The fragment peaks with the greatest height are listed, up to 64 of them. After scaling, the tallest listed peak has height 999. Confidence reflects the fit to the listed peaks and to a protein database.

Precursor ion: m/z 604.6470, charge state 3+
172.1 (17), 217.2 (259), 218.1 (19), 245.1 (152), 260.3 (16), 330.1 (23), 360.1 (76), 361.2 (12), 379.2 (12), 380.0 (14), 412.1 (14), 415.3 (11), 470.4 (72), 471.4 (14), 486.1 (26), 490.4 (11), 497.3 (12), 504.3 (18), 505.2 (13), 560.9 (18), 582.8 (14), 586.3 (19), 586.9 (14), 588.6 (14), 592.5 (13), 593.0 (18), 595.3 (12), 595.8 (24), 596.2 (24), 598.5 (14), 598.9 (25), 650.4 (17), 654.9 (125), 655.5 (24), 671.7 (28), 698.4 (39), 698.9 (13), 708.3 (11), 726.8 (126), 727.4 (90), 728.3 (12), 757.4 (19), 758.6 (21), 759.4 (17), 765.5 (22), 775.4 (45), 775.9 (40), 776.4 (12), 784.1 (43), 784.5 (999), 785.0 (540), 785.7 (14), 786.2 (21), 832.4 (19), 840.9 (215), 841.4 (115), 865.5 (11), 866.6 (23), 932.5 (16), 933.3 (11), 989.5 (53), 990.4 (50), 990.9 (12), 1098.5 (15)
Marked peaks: 470.4 [y4+]; 654.9 [y11++]; 698.4 [y12++]; 726.8 [y13++]; 784.5 [y14++]; 840.9 [y15++]; 245.1 [b2+]; 360.1 [b3+]; 671.7 [b12++]; 775.4 [y14-H2O++]; 486.1 [b5-H2O+]; 217.2 [a2+]; 598.9 [precursor-H2O+++]; 361.2 [b3+ iso1]; 471.4 [y4+ iso1]
Assignment: MLDGSPQTFLHDPILK
Confidence in the match: high, 90%
Mods: none
Monoisotopic mass: 1810.9288 Da
Precursor mass error: -5.3 ppm
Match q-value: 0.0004
From protein: Zeta-carotene desaturase, chloroplastic/chromoplastic (AB1Y20_017035, A0AB34IC97)
Species: Prymnesium parvum
Neutral mass: 1810.919 Da

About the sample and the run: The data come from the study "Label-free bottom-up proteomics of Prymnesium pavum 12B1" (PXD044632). Derived from Prymnesium parvum. Conditions of this sample: strain: 12B1; material: lyophilized cell pellet; extract: tryptic peptides (urea/SDS lysate). Proteins were subjected to digestion with trypsin. Fragmentation by CID; spectra measured on Orbitrap Fusion. Fragment masses are of low resolution, good to about 0.5 m/z.